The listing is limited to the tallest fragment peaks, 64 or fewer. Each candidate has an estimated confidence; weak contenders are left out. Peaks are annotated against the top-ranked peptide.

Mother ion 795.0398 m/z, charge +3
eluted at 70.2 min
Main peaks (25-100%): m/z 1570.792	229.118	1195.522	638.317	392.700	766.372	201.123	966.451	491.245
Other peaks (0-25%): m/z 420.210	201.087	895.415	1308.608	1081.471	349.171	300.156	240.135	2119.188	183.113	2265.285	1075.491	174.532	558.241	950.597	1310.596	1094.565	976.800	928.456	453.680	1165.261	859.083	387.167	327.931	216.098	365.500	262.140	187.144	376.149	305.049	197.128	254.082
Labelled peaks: b2 229.118, y11 1195.522, y6 638.317, y7 766.372, a2 201.123, y9 966.451, y5 491.245, y4 420.210, internal-AE 201.087, y8 895.415, y12 1308.608, y10 1081.471, y3 349.171, b3 300.156, b9 1075.491, b5 558.241, b8 928.456, y2 262.140
Candidate sequences:
#1 LDAEEIEKM(+15.99)INDAEQFAASDK: 0.99
Chemical formula: C100H159N25O40S; Theoretical neutral mass: 2382.0897 Da; Share of listed intensity explained: 57%; Bond coverage: 15 of 20; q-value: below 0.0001; Protein: Putative heat shock protein 70 (Hsp70) (G4V910); Location: 528-548; Species: Schistosoma mansoni

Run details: This sample is of Schistosoma mansoni origin. Experimental condition: material: esophageal fragment; time: adult, 45 days after mouse infection. The proteins underwent trypsin digestion.